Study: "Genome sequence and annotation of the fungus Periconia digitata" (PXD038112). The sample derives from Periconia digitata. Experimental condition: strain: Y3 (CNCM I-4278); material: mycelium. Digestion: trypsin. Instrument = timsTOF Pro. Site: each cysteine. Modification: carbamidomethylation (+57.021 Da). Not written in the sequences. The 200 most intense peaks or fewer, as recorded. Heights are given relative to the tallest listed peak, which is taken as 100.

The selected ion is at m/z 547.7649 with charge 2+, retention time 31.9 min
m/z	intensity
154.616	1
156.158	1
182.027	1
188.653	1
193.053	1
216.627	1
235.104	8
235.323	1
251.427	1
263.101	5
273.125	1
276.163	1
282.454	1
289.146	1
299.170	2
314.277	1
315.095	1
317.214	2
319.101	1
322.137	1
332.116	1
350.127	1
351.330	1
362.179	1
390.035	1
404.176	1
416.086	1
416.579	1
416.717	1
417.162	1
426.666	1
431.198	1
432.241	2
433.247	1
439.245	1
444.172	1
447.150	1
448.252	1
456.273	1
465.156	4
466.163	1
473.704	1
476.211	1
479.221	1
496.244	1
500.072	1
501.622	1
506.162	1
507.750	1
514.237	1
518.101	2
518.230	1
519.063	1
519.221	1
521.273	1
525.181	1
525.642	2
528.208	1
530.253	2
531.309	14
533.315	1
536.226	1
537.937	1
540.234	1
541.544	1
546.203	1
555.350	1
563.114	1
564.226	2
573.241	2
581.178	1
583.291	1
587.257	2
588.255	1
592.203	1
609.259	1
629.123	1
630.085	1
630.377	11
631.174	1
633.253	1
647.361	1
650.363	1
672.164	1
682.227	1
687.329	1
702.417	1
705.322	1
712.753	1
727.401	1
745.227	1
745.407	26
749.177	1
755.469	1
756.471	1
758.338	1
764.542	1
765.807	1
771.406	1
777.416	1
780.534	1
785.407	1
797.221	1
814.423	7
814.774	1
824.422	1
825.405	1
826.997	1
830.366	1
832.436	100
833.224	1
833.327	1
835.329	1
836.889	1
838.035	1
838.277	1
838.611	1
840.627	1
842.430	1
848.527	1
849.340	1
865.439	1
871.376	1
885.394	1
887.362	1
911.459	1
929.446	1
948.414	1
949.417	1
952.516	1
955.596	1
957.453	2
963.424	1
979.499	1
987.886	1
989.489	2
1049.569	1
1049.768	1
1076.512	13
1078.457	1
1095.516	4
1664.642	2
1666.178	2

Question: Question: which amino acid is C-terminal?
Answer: That is lysine (K).

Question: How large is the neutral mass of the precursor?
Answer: The m/z less the proton mass (1.00728), all multiplied by 2, is 1093.515 Da.

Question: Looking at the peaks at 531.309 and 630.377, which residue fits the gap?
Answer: Gap: 99.068 | Match: valine (V) | Residue mass: 99.068

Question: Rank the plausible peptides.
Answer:
1. DFSDVVDGIK	0.99

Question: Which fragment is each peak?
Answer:
235.10: a(2)
263.10: b(2)
317.21: y(3)
322.14: a(3)
350.13: b(3)
416.72: y(8)++
432.24: y(4)
433.25: y(4) 13C
447.15: b(4)-H2O
465.16: b(4)
466.16: b(4) 13C
531.31: y(5)
564.23: b(5)
630.38: y(6)
727.40: y(7)-H2O
745.41: y(7)
814.42: y(8)-H2O
832.44: y(8)
948.41: b(9)
949.42: b(9) 13C
979.50: y(9)

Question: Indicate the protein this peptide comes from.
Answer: C2H2-type domain-containing protein (PDIGIT_LOCUS3385, A0A9W4U6M6), residues 145 to 154.

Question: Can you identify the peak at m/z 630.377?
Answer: The peak at m/z 630.377 is the ion y(6), which here means the last 6 residues (VVDGIK), charge 1+.